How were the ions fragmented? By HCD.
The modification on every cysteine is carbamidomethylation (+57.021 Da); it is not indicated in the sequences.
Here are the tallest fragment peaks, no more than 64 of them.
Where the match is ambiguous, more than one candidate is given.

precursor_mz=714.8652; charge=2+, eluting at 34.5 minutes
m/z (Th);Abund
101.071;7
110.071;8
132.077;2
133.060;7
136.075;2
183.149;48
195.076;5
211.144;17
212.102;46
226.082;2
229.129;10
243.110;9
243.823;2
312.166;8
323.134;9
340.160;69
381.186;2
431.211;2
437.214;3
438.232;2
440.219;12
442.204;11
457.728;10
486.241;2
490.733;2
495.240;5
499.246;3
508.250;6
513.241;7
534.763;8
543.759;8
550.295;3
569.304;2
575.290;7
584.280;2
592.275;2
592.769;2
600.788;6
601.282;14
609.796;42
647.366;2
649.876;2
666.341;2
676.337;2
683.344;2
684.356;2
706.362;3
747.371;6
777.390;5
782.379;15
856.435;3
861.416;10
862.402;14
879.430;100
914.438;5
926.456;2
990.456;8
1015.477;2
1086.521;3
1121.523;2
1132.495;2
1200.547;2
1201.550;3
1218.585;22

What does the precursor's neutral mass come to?
1427.716 Da. Working: subtract the proton mass 1.00728 from the m/z, then multiply by 2.

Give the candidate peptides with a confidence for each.
PIPNQPPTAAHTAN
Est. probability: 99%
Close rivals: none close

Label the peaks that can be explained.
imm(Q) (101.07); imm(H) (110.07); y1 (133.06); a2 (183.15); b2 (211.14); int. PN (212.10); int. NQ (243.11); int. PNQ (340.16); int. TAAH (381.19); y9-H2O++ (431.21); int. PNQP (437.21); int. PPTAA (438.23); y9++ (440.22); y4 (442.20); y5 (513.24); b5 (550.30); int. PPTAAH (575.29); y6 (584.28); y12-H2O++ (600.79); y12-NH3++ (601.28); y12++ (609.80); y13++ (666.34); y8 (782.38); y9-H2O (861.42); y9-NH3 (862.40); y9 (879.43); y10-NH3 (990.46); y11 (1121.52); y12-NH3 (1201.55); y12 (1218.59)

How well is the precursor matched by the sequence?
The computed m/z is 714.8651; the error is therefore +0.1 ppm.

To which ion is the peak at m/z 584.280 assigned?
For m/z 584.280, the assignment is y6: the last 6 residues (AAHTAN), charge 1+.

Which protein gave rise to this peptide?
ATP-citrate synthase (ACLY, P53396), residues 423 to 436.